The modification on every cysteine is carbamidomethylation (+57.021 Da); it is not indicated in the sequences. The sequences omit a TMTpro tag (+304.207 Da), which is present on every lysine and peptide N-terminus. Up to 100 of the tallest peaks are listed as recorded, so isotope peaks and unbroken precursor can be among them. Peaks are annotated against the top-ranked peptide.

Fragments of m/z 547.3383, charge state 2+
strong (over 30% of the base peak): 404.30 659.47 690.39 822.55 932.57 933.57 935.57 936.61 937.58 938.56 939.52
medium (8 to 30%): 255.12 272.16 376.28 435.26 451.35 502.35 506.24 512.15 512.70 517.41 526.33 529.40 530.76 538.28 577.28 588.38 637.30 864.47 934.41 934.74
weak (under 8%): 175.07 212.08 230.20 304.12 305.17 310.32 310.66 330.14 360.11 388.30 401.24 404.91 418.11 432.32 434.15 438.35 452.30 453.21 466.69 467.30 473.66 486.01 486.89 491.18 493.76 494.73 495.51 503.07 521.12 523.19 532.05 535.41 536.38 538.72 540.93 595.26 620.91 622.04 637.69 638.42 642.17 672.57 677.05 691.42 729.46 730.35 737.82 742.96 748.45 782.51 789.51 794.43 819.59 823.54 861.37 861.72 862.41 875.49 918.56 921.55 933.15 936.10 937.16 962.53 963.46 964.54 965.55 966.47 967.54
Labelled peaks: {"175.07": "y1", "255.12": "y2-NH3", "272.16": "y2", "376.28": "a1", "404.30": "b1", "435.26": "y3", "506.24": "y4", "517.41": "b2", "538.28": "prec-H2O++", "577.28": "y5", "588.38": "b3", "659.47": "b4", "690.39": "y6", "691.42": "y6 isotope", "822.55": "b5", "823.54": "b5 isotope"}
Suggested sequence: VIAAYPR
Estimated confidence: secure
Alternative assignments: none in contention
Modified residues: only the fixed ones | Theoretical neutral mass: 1092.6616 Da | Error: +0.4 ppm | Measured neutral mass: 1092.662 Da | Order not shown by the fragments: none

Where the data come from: Species: Streptomyces formicae. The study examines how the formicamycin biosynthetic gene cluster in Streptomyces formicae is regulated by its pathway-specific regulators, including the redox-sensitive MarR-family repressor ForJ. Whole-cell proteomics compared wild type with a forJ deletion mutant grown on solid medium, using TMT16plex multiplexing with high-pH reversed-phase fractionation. Protease for the digest: trypsin. Fragmentation: CID; instrument: Orbitrap Eclipse. Expect fragment mass errors of up to 0.5 m/z.